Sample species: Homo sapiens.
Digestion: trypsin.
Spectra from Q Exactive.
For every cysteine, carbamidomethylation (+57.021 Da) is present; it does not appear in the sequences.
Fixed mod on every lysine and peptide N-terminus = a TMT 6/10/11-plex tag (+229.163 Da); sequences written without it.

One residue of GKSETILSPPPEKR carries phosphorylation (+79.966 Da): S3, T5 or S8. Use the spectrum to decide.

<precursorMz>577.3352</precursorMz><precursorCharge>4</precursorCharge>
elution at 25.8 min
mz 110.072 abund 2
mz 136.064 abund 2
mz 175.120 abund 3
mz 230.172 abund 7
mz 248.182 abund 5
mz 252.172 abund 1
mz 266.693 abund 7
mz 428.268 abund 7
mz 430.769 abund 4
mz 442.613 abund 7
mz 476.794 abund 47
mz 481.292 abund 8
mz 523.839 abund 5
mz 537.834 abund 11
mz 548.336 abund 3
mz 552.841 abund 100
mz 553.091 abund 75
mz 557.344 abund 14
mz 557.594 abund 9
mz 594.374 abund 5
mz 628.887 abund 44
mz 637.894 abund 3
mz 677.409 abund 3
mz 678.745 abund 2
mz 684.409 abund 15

It is on S8, making the peptide GKSETILS(+79.97)PPPEKR. Fits S8, not T5: b(5)^2+ at 481.292, b(6)^2+ at 537.834 and b(7)^2+ at 594.374. Ion(s) b(5)^2+ at 481.292, b(6)^2+ at 537.834 and b(7)^2+ at 594.374: match for S8, no match for S3.

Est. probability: 0.99
Ion assignments: y(1) at 175.120, intact tag at 230.172, y(2)^2+ at 266.693, y(5)^2+ at 428.268, b(4)^2+ at 430.769, y(6)^2+ at 476.794, b(5)^2+ at 481.292, b(6)^2+ at 537.834, parent-H3PO4^4+ at 552.841, parent-H3PO4^4+ M+1 at 553.091, b(7)^2+ at 594.374, b(8)-H3PO4^2+ at 628.887, b(9)-H3PO4^2+ at 677.409